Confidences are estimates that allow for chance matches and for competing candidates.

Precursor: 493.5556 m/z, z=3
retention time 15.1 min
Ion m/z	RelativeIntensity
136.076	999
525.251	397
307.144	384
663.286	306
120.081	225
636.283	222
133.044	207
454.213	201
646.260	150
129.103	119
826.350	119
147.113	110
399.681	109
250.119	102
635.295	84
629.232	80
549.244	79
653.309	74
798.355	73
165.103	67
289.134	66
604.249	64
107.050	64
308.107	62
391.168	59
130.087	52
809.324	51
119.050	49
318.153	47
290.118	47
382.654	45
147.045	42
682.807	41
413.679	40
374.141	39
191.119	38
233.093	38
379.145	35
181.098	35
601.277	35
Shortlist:
1) NYRDNYQAFC(+57.02)K [almost certain]
Mods: carbamidomethylation on C10; Elemental formula: C64H91N19O20S; Monoisotopic mass: 1477.6408 Da; Precursor mass error: +2.8 ppm; Intensity explained: 85%; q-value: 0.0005; Species: Homo sapiens
Assigned peaks:
- 147.113: y1
- 307.144: y2
- 454.213: y3
- 525.251: y4
- 653.309: y5
- 601.277: y9^2
- 682.807: y10^2
- 549.244: b4
- 663.286: b5
- 826.350: b6
- 413.679: b6^2
- 129.103: y1-18
- 130.087: y1-17
- 289.134: y2-18
- 290.118: y2-17
- 636.283: y5-17
- 646.260: b5-17
- 809.324: b6-17
- 250.119: a2
- 635.295: a5
- 798.355: a6
- 308.107: int. FC(+57.02)
- 379.145: int. AFC(+57.02)
- 120.081: imm F
- 133.044: imm C(cam)
- 136.076: imm Y

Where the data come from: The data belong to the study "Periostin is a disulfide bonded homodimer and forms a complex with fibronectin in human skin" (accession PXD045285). Species: Homo sapiens. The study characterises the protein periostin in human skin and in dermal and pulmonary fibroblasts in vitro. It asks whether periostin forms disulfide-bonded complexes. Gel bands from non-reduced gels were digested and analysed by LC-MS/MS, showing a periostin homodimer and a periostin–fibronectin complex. The sample: material: skin; fraction: upper gel band. Protease for the digest: trypsin. The instrument was Orbitrap Eclipse, and the fragmentation method was HCD.